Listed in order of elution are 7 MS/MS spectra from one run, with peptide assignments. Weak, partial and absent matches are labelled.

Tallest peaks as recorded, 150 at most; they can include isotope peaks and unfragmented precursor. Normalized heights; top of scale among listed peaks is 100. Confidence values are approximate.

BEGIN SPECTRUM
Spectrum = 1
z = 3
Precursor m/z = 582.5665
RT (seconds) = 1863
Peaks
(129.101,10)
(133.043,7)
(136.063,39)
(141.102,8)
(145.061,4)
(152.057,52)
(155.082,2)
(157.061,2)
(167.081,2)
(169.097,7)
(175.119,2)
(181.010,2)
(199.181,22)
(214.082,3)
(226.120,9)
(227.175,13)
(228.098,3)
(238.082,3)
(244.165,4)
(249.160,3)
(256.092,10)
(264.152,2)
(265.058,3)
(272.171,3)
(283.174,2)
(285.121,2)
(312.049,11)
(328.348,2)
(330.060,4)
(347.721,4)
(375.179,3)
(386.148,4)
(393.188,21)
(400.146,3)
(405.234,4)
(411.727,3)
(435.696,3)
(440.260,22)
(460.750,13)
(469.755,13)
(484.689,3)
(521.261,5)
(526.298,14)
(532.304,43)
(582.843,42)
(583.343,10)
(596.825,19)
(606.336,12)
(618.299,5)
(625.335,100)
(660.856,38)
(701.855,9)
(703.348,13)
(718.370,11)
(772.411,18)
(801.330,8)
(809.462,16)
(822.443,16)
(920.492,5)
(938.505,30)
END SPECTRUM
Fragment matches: 175.119 y1 +R, 440.260 y4 +PPA, 484.689 y8^2, 393.188 b4, 618.299 b6 +PQ, 606.336 y6-H3PO4, 435.696 y8-H3PO4^2, 375.179 b4-H2O, 133.043 imm(C(cam))
Likeliest peptide: HSPAPQC[Carbamidomethyl]PS[Phospho]PS[Phospho]PPAR (0.90)
Modified residues: carbamidomethylation on C7, phosphorylation on S9 and phosphorylation on S11 | Bonds covered: 5 of 14 | Taxon: Homo sapiens

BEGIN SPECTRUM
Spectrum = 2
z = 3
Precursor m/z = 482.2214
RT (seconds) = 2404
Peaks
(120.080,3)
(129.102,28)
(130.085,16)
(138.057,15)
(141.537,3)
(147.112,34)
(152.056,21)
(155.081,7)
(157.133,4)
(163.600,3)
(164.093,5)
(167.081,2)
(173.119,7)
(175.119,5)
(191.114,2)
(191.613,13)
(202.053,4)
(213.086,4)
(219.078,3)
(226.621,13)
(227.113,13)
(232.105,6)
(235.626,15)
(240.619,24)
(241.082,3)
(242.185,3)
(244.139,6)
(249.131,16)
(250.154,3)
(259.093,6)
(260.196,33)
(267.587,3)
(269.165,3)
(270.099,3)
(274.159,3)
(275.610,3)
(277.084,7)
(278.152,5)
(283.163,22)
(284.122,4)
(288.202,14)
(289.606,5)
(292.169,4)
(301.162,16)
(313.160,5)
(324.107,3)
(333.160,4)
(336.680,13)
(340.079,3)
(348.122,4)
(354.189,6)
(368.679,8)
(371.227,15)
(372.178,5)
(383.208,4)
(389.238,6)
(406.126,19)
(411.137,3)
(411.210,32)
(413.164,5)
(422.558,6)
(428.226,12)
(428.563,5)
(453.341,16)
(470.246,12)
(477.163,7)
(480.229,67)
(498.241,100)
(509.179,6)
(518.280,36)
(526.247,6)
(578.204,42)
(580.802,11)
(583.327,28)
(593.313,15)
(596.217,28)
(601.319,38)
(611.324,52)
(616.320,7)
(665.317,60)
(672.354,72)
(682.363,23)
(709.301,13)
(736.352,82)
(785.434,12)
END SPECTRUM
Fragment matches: 147.112 y1 +K, 260.196 y2 +L, 389.238 y3 +E, 518.280 y4 +E, 665.317 y5 +M[Oxidation], 333.160 y5^2, 736.352 y6 +A, 368.679 y6^2, 324.107 b2 +S[Phospho]R, 596.217 b5 +QGS, 709.301 b6 +L, 129.102 y1-H2O, 130.085 y1-NH3, 242.185 y2-H2O, 371.227 y3-H2O, 601.319 y5-CH4SO, 301.162 y5-CH4SO^2, 672.354 y6-CH4SO, 336.680 y6-CH4SO^2, 785.434 y7-CH4SO, 354.189 b3-H3PO4, 411.210 b4-H3PO4, 498.241 b5-H3PO4, 578.204 b5-H2O, 289.606 b5-H2O^2, 611.324 b6-H3PO4, 682.363 b7-H3PO4, 219.078 int AM[Oxidation], 241.082 int EE-H2O, 259.093 int EE, 277.084 int M[Oxidation]E, 348.122 int AM[Oxidation]E, 372.178 int EEL, 406.126 int M[Oxidation]EE, 477.163 int AM[Oxidation]EE
Likeliest peptide: S[Phospho]RQGSLAM[Oxidation]EELK (0.98)
Modified residues: phosphorylation on S1 and oxidation on M8 | Bonds covered: 8 of 11 | Taxon: Homo sapiens

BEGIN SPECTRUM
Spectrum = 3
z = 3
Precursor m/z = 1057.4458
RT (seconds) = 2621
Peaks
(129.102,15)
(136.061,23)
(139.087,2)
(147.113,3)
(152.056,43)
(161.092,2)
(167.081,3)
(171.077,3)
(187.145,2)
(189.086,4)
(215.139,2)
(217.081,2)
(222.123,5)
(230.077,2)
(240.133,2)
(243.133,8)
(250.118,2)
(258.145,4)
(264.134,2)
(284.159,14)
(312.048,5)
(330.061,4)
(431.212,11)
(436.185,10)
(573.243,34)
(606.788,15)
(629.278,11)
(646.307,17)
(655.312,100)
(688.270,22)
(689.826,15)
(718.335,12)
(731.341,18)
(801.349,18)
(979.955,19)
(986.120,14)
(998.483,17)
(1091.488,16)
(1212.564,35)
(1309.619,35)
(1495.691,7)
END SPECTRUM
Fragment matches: 147.113 y1 +K, 436.185 y3 +C[Carbamidomethyl]E, 573.243 y4 +H, 688.270 y5 +D, 801.349 y6 +I, 1212.564 y10, 606.788 y10^2, 1309.619 y11 +P, 655.312 y11^2, 189.086 b2 +ST, 431.212 b4 +LE, 129.102 y1-H2O, 258.145 y2-H2O, 646.307 y11-H2O^2, 689.826 y12-H3PO4^2, 171.077 b2-H2O, 284.159 b3-H2O, 629.278 b6-H2O, 998.483 b10-H3PO4, 1495.691 b15-H3PO4, 161.092 a2, 187.145 int TL-CO, 215.139 int TL, 217.081 int ES, 243.133 int LE
Likeliest peptide: STLESEKPGS[Phospho]PEAAETS[Phospho]PPSNIIDHC[Carbamidomethyl]EK (0.65); alternatively STLES[Phospho]EKPGSPEAAETS[Phospho]PPSNIIDHC[Carbamidomethyl]EK (0.20)
Taxon: Homo sapiens

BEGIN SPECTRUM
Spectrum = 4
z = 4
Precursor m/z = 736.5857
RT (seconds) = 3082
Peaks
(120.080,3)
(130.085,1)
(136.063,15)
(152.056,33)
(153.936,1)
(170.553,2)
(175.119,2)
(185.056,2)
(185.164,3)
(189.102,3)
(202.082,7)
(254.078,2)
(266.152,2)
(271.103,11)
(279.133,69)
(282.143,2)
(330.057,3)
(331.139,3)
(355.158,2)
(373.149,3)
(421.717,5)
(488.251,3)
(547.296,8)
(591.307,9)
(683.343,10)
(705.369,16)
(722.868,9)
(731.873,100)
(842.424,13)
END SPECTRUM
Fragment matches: 175.119 y1 +R, 547.296 y4 +PFQ, 705.369 y6 +GT, 842.424 y7 +H, 421.717 y7^2, 591.307 y10^2 +PLE, 683.343 y12^2 +PS, 731.873 y13^2 +P, 488.251 y13^3, 202.082 b2 +SN, 722.868 y13-H2O^2, 185.056 b2-NH3, 271.103 b3-H3PO4, 282.143 int PPS, 120.080 imm(F)
Likeliest peptide: SNS[Phospho]FNSTFEHHLPPSPLEHGTPFQR (0.50); alternatively SNSFNS[Phospho]TFEHHLPPSPLEHGTPFQR (0.25); alternatively SNSFNST[Phospho]FEHHLPPSPLEHGTPFQR (0.10)
Taxon: Homo sapiens

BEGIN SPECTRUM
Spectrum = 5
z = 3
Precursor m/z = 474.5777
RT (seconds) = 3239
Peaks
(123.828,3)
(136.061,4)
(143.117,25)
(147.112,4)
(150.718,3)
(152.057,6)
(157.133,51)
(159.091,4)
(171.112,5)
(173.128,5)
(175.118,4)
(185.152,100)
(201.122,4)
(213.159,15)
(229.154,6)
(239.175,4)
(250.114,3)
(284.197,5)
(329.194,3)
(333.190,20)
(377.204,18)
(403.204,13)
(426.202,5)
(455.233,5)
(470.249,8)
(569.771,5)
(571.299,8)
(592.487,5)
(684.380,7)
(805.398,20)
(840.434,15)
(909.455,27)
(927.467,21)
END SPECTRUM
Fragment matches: 147.112 y1 +K, 333.190 y2 +W, 470.249 y3 +H, 571.299 y4 +T, 684.380 y5 +L, 569.771 y9^2, 284.197 b3 +LAV, 377.204 y6-H3PO4^2, 840.434 y7-H3PO4, 927.467 y8-H3PO4, 157.133 a2, 143.117 int AV-CO, 171.112 int AV, 173.128 int LS-CO, 201.122 int LS, 213.159 int VL, 159.091 imm(W)
Likeliest peptide: LAVLSSS[Phospho]LTHWK (0.85); alternatively LAVLSS[Phospho]SLTHWK (0.10)
Modified residues: phosphorylation on S7 | Bonds covered: 6 of 11 | Taxon: Homo sapiens

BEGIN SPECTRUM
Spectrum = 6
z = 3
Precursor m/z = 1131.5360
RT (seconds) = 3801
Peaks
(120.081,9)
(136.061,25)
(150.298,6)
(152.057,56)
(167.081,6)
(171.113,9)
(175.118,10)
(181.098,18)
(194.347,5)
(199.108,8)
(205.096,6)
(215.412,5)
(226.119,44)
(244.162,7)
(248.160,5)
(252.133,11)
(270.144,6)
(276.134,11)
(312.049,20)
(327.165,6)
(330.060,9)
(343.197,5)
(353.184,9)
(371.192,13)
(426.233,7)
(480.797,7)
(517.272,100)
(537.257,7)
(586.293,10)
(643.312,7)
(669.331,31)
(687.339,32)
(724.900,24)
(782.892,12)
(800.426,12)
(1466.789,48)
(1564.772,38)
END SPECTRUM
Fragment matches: 175.118 y1 +R, 517.272 y5, 1564.772 y14, 782.892 y14^2, 205.096 b2 +FG, 276.134 b3 +A, 586.293 y6-H3PO4, 687.339 y7-H3PO4, 800.426 y8-H3PO4, 1466.789 y14-H3PO4, 171.113 int TP-CO, 181.098 int TP-H2O, 199.108 int TP, 226.119 int PQ, 252.133 int PTA-H2O, 270.144 int PTA, 327.165 int TPQ, 371.192 int PTAT, 426.233 int PTLN, 120.081 imm(F)
Likeliest peptide: FGAMGGGGPSAAGGGTPQPTATPTLNQLLTS[Phospho]PSSAR (0.60)

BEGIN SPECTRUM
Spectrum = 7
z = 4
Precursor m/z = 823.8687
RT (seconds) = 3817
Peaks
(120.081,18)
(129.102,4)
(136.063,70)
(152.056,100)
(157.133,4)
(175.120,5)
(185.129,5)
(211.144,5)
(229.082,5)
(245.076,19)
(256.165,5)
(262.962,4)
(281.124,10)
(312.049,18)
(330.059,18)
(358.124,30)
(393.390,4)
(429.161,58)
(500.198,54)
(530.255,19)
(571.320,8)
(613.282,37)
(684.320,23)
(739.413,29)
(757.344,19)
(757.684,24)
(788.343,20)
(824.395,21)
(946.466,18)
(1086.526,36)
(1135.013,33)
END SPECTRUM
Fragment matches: 175.120 y1 +R, 571.320 y5, 739.413 y7 +PA, 229.082 b2 +[Acetyl]-AD, 358.124 b3 +E, 429.161 b4 +A, 500.198 b5 +A, 613.282 b6 +L, 684.320 b7 +A, 946.466 y20-H3PO4^2, 256.165 int AAL
Likeliest peptide: [Acetyl]-ADEAALALQPGGS[Phospho]PSAAGADREAASS[Phospho]PAGEPLR (0.60); alternatively [Acetyl]-ADEAALALQPGGS[Phospho]PSAAGADREAAS[Phospho]SPAGEPLR (0.20); alternatively [Acetyl]-ADEAALALQPGGS[Phospho]PS[Phospho]AAGADREAASSPAGEPLR (0.05)
Taxon: Homo sapiens

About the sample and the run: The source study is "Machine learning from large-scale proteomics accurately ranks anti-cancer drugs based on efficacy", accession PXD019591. The sample comes from Homo sapiens. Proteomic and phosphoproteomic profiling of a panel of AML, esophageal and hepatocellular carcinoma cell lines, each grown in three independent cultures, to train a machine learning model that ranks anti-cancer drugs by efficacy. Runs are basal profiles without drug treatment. Digestion of the proteins employed trypsin. MS instrument: Q Exactive Plus.